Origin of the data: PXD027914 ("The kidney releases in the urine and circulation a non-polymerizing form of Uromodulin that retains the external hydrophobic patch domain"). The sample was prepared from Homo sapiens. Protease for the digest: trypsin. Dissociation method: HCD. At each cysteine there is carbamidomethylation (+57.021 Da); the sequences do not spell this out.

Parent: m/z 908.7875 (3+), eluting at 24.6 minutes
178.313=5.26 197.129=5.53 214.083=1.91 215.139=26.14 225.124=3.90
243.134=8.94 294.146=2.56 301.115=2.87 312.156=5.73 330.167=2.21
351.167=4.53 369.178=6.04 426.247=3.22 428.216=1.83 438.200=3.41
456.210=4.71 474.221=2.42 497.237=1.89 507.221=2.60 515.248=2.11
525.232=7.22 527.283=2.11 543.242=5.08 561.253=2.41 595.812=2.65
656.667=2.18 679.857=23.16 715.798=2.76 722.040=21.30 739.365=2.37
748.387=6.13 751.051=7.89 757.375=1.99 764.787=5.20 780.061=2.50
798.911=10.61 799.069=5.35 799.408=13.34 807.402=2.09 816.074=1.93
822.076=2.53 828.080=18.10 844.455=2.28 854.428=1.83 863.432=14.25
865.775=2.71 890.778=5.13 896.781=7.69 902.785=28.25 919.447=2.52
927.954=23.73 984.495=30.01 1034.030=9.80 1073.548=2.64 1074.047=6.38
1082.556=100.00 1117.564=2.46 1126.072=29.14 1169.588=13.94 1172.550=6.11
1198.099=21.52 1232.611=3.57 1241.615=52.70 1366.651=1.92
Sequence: ELSGSSPVLEETHPAHQQGASRPGPR [0.99]
Mass error: +1.1 ppm; Share of listed intensity explained: 83%; Protein: Lysosomal alpha-glucosidase (GAA, P10253); Location: 41-66; Residues the ladder does not order: P14-A15, Q17-R22, P23-R26
Labelled peaks:
178.313=5.26(?) 197.129=5.53(internal PV) 214.083=1.91(?) 215.139=26.14(a2) 225.124=3.90(b2-18)
243.134=8.94(b2) 294.146=2.56(?) 301.115=2.87(?) 312.156=5.73(b3-18) 330.167=2.21(b3)
351.167=4.53(?) 369.178=6.04(b4-18) 426.247=3.22(y4) 428.216=1.83(?) 438.200=3.41(?)
456.210=4.71(b5-18) 474.221=2.42(b5) 497.237=1.89(?) 507.221=2.60(?) 515.248=2.11(?)
525.232=7.22(?) 527.283=2.11(y10(2+)) 543.242=5.08(b6-18) 561.253=2.41(b6) 595.812=2.65(y11(2+))
656.667=2.18(?) 679.857=23.16(y13(2+)) 715.798=2.76(?) 722.040=21.30(?) 739.365=2.37(b8-18)
748.387=6.13(y14(2+)) 751.051=7.89(?) 757.375=1.99(b8) 764.787=5.20(?) 780.061=2.50(?)
798.911=10.61(y15(2+)) 799.069=5.35(y23(3+)) 799.408=13.34(y23(3+) isotope) 807.402=2.09(?) 816.074=1.93(?)
822.076=2.53(?) 828.080=18.10(y24(3+)) 844.455=2.28(?) 854.428=1.83(y16-18(2+)) 863.432=14.25(y16(2+))
865.775=2.71(y25(3+)) 890.778=5.13(?) 896.781=7.69(?) 902.785=28.25(parent-18(3+)) 919.447=2.52(y17-17(2+))
927.954=23.73(y17(2+)) 984.495=30.01(y18(2+)) 1034.030=9.80(y19(2+)) 1073.548=2.64(y20-18(2+)) 1074.047=6.38(y20-17(2+))
1082.556=100.00(y20(2+)) 1117.564=2.46(y21-17(2+)) 1126.072=29.14(y21(2+)) 1169.588=13.94(y22(2+)) 1172.550=6.11(?)
1198.099=21.52(y23(2+)) 1232.611=3.57(y24-18(2+)) 1241.615=52.70(y24(2+)) 1366.651=1.92(b13)